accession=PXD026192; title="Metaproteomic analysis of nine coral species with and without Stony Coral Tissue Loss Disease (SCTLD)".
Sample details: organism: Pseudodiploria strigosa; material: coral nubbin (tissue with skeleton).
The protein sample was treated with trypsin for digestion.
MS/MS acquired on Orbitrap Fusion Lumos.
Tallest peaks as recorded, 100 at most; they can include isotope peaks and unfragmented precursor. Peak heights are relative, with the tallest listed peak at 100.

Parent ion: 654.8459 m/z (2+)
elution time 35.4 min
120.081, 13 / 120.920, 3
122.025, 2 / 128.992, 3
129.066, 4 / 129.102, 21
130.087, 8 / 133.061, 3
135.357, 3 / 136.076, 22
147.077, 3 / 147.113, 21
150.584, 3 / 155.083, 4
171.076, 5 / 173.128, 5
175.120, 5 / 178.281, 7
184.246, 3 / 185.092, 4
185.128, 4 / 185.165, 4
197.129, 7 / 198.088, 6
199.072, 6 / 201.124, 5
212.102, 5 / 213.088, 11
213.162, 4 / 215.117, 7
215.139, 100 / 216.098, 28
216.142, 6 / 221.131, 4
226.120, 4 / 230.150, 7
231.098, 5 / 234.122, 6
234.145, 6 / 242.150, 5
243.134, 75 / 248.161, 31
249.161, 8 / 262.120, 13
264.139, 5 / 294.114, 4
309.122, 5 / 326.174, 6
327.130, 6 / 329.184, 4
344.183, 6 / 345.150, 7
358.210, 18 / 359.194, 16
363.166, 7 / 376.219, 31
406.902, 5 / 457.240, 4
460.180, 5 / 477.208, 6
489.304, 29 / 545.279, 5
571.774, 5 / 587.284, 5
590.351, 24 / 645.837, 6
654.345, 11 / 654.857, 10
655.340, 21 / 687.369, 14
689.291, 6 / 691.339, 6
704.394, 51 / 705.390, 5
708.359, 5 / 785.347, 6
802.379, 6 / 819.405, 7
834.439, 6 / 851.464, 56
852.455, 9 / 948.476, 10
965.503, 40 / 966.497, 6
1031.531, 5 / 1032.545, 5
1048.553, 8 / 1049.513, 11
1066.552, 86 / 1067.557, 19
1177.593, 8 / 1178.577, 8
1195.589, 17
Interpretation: LETNFNTLQTK (99%)
Modifications: none
Calculated monoisotopic mass: 1307.6721 Da
Share of listed intensity explained: 73%
Backbone bonds with an ion: 10 of 10
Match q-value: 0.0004
Observed mass: 1307.677 Da
Ion assignments:
imm F	120.081
y1-H2O	129.102
y1-NH3	130.087
y1	147.113
internal TN-H2O	198.088
internal ET-H2O	213.088
a2	215.139
internal TN	216.098
a2 M+1	216.142
y2-H2O	230.150
internal ET	231.098
internal NF-CO	234.122
internal LQ	242.150
b2	243.134
y2	248.161
internal NF	262.120
b3-H2O	326.174
internal NTL	329.184
b3	344.183
y3-H2O	358.210
y3-NH3	359.194
internal TNF	363.166
y3	376.219
internal NTLQ	457.240
internal TNFN	477.208
y4	489.304
b5-H2O	587.284
y5	590.351
prec-H2O++	645.837
y6-NH3	687.369
y6	704.394
b7-H2O	802.379
y7-NH3	834.439
y7	851.464
y8-NH3	948.476
y8	965.503
y9	1066.552
y9 M+1	1067.557
y10-H2O	1177.593
y10-NH3	1178.577
y10	1195.589